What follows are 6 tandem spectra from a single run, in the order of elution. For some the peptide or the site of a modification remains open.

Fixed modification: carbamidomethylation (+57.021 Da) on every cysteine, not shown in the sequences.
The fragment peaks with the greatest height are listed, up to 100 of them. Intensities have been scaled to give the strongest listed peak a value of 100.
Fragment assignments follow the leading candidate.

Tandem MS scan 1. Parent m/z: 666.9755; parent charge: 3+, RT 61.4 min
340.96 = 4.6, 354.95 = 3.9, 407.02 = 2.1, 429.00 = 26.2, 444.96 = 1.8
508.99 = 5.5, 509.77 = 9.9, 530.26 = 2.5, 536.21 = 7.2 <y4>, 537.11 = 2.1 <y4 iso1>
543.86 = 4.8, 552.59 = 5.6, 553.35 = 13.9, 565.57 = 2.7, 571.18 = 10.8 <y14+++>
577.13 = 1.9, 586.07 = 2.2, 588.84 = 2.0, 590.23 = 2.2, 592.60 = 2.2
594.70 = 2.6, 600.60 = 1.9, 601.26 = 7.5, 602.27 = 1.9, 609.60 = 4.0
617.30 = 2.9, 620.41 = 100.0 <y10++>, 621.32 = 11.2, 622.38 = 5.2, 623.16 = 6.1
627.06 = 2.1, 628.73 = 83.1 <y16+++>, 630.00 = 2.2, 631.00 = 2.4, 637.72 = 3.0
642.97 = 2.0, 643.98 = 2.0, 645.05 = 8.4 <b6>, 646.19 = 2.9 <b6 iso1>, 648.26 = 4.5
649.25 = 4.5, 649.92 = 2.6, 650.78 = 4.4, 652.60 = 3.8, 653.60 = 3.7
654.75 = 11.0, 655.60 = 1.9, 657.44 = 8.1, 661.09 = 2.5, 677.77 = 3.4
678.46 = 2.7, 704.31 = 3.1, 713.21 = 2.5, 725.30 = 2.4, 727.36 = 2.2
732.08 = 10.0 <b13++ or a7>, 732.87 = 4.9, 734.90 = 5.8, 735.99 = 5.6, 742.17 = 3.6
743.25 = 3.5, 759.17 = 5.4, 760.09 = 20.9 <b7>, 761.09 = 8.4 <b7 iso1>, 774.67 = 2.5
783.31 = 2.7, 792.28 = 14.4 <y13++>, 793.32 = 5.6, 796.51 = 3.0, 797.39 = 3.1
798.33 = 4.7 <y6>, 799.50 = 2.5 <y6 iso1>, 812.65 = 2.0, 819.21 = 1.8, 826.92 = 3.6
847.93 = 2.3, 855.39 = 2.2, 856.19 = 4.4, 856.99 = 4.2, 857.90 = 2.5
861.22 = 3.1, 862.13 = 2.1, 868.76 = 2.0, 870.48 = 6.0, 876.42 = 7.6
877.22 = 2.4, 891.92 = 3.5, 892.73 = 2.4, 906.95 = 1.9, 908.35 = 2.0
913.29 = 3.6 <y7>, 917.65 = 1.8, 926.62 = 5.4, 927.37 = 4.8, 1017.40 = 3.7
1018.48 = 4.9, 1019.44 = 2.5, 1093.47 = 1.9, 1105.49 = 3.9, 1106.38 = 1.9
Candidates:
  DGDKNN(deam)DGRIDFDEFLK (low, 45%)
  DGDKN(deam)NDGRIDFDEFLK (low, 45%)
Positional isomers that this scan does not fully resolve.
Observed mass: 1997.905 Da

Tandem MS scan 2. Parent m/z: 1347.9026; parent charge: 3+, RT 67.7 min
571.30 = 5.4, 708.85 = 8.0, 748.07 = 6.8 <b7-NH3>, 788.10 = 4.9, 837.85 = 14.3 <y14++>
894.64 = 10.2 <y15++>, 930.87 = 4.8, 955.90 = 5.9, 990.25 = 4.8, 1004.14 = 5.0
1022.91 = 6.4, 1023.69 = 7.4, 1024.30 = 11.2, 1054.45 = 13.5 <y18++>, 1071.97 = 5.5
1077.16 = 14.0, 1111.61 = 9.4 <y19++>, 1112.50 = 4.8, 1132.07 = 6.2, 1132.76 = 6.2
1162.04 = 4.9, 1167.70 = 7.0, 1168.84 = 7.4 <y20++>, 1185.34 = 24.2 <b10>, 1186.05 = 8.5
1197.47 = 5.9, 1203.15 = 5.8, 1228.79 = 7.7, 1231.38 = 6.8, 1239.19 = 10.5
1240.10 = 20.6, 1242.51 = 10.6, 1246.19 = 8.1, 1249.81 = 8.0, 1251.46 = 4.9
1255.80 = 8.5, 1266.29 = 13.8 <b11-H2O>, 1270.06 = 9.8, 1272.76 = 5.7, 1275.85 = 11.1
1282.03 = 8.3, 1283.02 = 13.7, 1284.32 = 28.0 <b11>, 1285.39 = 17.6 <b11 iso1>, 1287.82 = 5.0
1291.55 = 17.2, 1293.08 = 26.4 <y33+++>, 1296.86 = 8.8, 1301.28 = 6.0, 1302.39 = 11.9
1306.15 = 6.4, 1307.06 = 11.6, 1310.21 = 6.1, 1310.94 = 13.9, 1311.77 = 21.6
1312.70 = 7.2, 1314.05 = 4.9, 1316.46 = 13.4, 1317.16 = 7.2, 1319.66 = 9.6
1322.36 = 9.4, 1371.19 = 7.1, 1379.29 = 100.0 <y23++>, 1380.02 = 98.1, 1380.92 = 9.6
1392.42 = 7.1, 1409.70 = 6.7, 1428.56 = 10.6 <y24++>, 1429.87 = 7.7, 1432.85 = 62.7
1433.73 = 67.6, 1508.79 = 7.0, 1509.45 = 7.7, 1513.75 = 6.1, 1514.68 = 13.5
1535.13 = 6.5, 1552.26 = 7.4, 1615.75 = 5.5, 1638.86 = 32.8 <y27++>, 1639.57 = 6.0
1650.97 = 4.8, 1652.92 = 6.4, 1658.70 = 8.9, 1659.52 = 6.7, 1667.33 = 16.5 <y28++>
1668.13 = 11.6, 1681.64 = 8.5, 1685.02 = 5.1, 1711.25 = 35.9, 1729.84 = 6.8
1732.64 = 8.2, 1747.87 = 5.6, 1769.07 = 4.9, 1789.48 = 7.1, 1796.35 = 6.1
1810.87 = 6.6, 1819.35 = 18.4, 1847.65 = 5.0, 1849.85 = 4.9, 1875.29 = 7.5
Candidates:
  YIQTDSGPYCVPCYDNTFANTCAECQQLIGHDSR selected as M+1 (fairly high, 85%)
  none of these (very low, 15%)
Modified residues: only the fixed ones
Observed mass: 4040.686 Da (M+1 peak)

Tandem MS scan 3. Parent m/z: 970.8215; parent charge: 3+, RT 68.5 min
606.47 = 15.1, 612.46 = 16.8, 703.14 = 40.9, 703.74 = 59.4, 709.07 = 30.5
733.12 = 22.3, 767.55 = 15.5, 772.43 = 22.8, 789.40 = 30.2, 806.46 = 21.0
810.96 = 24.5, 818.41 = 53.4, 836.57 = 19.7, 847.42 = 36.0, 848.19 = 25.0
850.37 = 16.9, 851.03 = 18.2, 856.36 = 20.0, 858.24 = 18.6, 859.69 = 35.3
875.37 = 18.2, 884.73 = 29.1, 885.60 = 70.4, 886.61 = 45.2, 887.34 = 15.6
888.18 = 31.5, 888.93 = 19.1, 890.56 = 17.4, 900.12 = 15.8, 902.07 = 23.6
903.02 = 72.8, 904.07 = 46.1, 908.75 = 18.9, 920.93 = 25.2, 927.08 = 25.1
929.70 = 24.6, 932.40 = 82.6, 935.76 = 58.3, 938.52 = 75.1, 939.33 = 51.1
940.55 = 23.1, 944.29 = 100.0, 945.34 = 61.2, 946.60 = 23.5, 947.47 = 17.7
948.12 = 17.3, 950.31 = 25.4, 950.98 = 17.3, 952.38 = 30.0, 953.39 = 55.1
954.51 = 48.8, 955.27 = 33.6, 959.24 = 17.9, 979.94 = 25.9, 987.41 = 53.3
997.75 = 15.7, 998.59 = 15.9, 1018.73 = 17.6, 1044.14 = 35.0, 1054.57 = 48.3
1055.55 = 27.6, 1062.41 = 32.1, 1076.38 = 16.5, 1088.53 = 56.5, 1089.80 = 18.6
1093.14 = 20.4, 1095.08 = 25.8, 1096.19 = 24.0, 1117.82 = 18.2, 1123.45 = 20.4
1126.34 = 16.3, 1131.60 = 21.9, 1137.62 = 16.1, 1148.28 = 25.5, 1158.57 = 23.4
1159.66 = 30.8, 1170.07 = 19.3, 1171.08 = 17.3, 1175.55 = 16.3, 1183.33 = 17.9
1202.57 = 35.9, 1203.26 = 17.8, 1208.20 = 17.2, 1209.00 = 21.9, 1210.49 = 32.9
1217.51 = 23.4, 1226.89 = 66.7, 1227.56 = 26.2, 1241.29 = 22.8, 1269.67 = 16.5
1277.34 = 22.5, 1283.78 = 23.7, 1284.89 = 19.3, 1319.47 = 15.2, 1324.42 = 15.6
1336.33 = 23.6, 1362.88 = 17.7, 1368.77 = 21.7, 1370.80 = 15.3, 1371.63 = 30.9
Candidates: not identified
Observed mass: 2909.443 Da

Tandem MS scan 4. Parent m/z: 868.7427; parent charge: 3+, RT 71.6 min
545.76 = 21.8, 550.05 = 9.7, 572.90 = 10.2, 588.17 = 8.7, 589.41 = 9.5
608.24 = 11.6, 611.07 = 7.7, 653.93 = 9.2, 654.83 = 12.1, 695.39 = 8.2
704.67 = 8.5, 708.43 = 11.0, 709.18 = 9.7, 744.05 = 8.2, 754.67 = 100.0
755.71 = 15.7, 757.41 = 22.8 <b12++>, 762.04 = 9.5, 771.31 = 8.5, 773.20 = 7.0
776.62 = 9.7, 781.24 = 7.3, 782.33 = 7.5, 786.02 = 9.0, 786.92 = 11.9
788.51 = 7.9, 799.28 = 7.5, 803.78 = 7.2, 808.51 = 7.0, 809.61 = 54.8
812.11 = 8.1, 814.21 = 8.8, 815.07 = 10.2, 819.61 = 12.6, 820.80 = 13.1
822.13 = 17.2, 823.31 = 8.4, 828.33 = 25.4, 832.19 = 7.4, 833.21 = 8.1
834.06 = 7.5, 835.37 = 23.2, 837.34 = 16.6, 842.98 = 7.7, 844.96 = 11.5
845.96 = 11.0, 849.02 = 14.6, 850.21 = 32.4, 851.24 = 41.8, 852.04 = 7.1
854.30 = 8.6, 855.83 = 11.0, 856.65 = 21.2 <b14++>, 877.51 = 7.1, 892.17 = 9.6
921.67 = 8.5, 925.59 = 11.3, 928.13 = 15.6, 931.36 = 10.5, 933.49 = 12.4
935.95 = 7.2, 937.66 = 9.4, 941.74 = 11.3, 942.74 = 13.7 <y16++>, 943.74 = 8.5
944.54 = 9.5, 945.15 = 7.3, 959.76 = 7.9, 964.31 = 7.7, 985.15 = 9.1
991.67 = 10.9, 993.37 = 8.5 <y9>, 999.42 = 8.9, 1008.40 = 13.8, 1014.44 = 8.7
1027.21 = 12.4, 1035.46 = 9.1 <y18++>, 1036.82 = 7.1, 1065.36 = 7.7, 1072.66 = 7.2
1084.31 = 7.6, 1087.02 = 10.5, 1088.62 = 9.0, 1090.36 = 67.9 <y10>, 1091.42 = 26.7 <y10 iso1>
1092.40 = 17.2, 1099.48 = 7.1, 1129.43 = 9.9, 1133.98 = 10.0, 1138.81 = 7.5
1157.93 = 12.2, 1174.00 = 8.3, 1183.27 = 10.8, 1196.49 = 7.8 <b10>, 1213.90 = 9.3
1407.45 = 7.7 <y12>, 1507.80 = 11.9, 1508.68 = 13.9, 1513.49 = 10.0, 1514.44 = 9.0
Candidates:
  LYKEEGLSYIWMPTPDMSTEGR selected as M+1 (medium, 75%)
  none of these (very low, 25%)
Observed mass: 2603.206 Da (M+1 peak)

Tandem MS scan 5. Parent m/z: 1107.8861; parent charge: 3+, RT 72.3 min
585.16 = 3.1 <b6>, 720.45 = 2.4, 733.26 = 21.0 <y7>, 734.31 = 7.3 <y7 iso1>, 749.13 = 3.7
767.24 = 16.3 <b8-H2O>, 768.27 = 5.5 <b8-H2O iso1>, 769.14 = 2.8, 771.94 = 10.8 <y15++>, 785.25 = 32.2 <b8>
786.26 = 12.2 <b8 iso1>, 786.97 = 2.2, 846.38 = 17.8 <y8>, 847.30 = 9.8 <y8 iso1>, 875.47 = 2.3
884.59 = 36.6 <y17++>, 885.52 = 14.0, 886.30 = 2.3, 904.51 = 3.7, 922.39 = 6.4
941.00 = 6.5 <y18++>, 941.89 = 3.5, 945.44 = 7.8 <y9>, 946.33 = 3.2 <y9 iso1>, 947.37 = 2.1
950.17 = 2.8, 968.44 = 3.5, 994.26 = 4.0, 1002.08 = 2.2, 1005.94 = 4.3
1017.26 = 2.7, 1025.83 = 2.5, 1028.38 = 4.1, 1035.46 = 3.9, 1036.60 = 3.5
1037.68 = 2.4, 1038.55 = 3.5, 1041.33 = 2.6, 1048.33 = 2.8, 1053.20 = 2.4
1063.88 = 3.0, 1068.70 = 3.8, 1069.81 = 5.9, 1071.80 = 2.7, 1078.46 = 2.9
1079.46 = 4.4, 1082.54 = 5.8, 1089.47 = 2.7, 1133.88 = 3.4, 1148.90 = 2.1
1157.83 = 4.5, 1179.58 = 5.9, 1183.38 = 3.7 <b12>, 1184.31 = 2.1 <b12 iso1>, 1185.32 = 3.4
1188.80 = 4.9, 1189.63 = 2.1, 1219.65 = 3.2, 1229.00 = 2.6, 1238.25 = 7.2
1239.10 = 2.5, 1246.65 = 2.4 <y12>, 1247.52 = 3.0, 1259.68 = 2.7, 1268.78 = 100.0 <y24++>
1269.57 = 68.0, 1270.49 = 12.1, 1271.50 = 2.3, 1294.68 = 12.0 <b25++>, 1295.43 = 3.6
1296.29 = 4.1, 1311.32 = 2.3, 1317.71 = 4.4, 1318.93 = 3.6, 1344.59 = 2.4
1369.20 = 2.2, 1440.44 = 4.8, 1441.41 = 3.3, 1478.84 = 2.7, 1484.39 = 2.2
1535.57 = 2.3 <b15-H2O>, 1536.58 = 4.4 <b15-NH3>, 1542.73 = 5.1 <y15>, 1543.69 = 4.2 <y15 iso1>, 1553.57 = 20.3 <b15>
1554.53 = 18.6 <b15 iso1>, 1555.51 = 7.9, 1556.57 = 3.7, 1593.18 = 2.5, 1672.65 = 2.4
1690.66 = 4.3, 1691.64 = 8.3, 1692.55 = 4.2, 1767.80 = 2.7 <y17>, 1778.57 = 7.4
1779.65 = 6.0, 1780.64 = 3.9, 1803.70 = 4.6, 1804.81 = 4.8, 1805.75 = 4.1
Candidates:
  PGEATETVPATEQELPQPQAETAVLPMSSALK selected as M+1 (fairly high, 85%)
  none of these (very low, 15%)
Modified residues: none
Observed mass: 3320.636 Da (M+1 peak)

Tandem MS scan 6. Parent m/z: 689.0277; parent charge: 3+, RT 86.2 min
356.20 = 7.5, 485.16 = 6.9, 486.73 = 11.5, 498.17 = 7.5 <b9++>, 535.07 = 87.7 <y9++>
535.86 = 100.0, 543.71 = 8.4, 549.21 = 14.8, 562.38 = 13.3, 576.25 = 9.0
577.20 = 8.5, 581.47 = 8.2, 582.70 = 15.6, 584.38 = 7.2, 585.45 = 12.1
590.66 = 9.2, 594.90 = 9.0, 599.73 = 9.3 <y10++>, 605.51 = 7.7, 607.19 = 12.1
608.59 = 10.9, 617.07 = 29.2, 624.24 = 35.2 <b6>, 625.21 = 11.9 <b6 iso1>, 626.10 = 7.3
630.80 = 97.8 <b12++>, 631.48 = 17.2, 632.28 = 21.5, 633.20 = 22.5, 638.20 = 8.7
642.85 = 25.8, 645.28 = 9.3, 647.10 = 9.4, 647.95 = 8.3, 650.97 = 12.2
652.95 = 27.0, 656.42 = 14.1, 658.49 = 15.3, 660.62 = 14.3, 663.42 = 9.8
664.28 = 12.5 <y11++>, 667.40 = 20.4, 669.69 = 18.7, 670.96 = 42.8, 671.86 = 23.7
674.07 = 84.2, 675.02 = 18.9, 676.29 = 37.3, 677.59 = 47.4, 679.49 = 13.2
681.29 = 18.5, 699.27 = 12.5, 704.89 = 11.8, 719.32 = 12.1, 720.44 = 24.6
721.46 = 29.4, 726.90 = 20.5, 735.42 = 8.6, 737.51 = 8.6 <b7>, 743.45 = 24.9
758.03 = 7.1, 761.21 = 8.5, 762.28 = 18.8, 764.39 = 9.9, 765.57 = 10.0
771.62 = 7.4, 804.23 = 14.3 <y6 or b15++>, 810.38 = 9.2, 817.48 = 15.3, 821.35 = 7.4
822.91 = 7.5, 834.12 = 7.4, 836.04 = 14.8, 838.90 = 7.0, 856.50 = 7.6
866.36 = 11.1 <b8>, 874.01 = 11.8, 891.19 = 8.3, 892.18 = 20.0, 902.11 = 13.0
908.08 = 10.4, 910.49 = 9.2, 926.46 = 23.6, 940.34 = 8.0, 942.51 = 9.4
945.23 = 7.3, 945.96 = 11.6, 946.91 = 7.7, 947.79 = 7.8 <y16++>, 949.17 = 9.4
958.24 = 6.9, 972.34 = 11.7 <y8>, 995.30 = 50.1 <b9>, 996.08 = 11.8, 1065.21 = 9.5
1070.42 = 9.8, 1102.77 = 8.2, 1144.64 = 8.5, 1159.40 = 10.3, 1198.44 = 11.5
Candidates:
  AVNPELLEEPPALSFFYK selected as M+1 (medium, 75%)
  none of these (very low, 25%)
Observed mass: 2064.061 Da (M+1 peak)

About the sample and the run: The enzyme used for digestion was trypsin. Fragmentation: CID. Fragments were measured at unit resolution, so match them within 0.5 m/z.